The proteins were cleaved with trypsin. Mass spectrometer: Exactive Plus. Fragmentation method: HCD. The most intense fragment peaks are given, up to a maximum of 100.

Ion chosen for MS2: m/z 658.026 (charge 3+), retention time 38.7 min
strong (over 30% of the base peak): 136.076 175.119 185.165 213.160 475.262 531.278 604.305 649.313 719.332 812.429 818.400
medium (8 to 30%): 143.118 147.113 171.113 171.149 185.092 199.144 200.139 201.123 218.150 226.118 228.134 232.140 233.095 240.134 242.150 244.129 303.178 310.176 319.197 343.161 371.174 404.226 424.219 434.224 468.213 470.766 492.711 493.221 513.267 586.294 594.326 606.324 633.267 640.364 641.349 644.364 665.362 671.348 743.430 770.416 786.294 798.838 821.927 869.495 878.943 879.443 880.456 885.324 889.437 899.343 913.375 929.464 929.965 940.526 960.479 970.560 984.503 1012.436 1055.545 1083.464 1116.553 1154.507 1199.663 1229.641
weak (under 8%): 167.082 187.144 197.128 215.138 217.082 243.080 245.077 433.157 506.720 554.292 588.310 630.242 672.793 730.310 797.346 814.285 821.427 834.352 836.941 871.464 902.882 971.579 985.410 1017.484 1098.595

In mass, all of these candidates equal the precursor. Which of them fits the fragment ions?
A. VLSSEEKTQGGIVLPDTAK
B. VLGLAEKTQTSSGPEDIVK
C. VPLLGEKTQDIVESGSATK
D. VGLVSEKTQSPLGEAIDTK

A. The number of matched b and y ions is 14 for A, 3 for B, 3 for C and 1 for D.

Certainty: confident, 99%
Assignments: 531.28 y5, 185.17 a2, 213.16 b2, 147.11 y1, 644.36 y6, 319.20 y3, 880.46 y17^2, 984.50 b9-H2O, 200.14 y2-H2O, 228.13 GGI internal, 743.43 y7, 970.56 y10, 513.27 y5-H2O, 434.22 y4, 1229.64 b12, 1199.66 y12, 1116.55 b11, 218.15 y2, 201.12 y2-NH3, 433.16 SSEE internal, 836.94 y16^2